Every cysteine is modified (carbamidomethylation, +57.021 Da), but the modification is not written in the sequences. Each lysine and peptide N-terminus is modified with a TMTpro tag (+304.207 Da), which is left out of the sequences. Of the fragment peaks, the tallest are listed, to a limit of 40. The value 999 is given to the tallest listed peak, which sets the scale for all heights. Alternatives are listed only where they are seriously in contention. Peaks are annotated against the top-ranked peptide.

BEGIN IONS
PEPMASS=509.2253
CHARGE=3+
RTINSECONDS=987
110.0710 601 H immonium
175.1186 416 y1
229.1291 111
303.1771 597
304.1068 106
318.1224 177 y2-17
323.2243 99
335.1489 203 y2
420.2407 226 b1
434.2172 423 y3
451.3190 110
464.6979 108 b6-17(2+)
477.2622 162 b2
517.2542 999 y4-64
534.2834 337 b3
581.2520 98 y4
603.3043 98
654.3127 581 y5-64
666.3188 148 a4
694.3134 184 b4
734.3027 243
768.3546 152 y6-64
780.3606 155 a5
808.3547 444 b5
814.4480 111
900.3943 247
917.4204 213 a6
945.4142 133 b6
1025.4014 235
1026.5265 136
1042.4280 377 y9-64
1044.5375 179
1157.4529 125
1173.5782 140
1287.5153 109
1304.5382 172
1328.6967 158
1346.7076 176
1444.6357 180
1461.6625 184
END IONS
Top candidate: DGGCNHM[Oxidation]VCR (very strong, 99%)
PTMs: oxidation on M7 | Chemical formula: C52[13C]7H97N19[15N]2O20S3 | Calculated mass: 1524.6556 Da | Precursor mass error: -1.0 ppm | Intensity explained: 64% | Bond coverage: 9 of 9 | Taxon: Mus musculus | Order not fixed by the main ion series: none

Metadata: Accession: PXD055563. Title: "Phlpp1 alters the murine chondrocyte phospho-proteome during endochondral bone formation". The sample comes from Mus musculus. Recorded for this sample: material: chondrocytes; extract: total protein (unenriched); fraction: 12. Digested with trypsin. The peptides were measured on Orbitrap Fusion Lumos.